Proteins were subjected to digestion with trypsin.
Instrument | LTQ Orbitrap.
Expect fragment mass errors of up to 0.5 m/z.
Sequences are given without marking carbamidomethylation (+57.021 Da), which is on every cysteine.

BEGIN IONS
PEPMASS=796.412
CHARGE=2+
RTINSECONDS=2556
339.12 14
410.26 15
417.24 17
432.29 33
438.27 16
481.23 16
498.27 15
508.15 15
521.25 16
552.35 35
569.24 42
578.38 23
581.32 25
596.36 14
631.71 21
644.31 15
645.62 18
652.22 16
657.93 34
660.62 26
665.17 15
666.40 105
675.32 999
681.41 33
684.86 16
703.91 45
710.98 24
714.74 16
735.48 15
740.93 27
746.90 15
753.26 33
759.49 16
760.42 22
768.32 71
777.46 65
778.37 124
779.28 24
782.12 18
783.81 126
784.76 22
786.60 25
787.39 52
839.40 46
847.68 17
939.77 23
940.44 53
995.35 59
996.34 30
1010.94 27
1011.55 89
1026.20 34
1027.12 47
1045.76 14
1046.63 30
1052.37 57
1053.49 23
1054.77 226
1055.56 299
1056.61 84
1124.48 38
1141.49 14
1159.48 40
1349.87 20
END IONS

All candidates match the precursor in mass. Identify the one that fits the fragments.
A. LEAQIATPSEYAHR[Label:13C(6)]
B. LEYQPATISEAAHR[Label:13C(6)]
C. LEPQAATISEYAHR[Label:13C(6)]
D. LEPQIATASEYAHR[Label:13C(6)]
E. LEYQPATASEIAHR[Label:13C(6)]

LEPQIATASEYAHR[Label:13C(6)], option D.

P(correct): 0.99
Marked peaks:
y_4: 552.35
y_5: 681.41
y_6: 768.32
y_7: 839.40
y_8: 940.44
y_9: 1011.55
y_10: 1124.48
y_12++: 675.32
b_5: 581.32
b_7: 753.26
y_12-H2O++: 666.40
prec-H2O++: 787.39